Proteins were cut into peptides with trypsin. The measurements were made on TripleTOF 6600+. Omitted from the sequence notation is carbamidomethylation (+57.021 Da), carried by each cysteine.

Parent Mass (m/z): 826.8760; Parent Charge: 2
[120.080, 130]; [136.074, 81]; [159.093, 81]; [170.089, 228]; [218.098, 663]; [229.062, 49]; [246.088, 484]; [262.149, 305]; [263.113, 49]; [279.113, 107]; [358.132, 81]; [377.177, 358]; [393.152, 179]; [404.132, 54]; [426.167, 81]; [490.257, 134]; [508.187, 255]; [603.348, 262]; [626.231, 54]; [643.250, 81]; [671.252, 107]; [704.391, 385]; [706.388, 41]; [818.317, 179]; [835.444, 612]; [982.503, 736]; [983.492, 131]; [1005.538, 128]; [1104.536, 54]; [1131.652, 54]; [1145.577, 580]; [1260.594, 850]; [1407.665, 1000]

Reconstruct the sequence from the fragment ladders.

The precursor is at m/z 826.8760, its charge is 2+, and its neutral mass is 1651.737 Da.

In the y series, reading runs from the C-terminus and begins at water plus a proton (19.018):
y2 262.149: +243.131 = a gap consistent with D + K, or R + S
y3 377.177: +115.028 = D
y4 490.257: +113.080 = L/I
y5 603.348: +113.091 = L/I
y6 704.391: +101.043 = T
y7 835.444: +131.053 = M
y8 982.503: +147.059 = F
y9 1145.577: +163.074 = Y
y10 1260.594: +115.017 = D
y11 1407.665: +147.071 = F
The last y ion falls 245.08 short of MH+, which corresponds to a gap consistent with M + N

b ladder, read from the N-terminal end, beginning with a proton (1.007):
b2 246.088: +245.081 = a gap consistent with M + N
b3 393.152: +147.064 = F
b4 508.187: +115.035 = D
b5 671.252: +163.065 = Y
b6 818.317: +147.065 = F

So far the sequence reads <gap 245.081>FDYFMTLLD<gap 243.131>, with masses in place of the unread parts. L stands for leucine or isoleucine, which have the same mass.

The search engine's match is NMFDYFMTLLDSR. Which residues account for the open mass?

- NM: calculated 245.083, observed 245.081
- SR: calculated 243.133, observed 243.131
Whole peptide: calculated 1651.737 Da, measured 1651.737.

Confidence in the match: secure, 99%
Ions assigned: 120.08 = imm(F); 136.07 = imm(Y); 218.10 = a2; 229.06 = b2-17; 246.09 = b2; 262.15 = y2; 377.18 = y3; 393.15 = b3; 426.17 = FDY internal; 490.26 = y4; 508.19 = b4; 603.35 = y5; 643.25 = a5; 671.25 = b5; 704.39 = y6; 818.32 = b6; 835.44 = y7; 982.50 = y8; 1145.58 = y9; 1260.59 = y10; 1407.67 = y11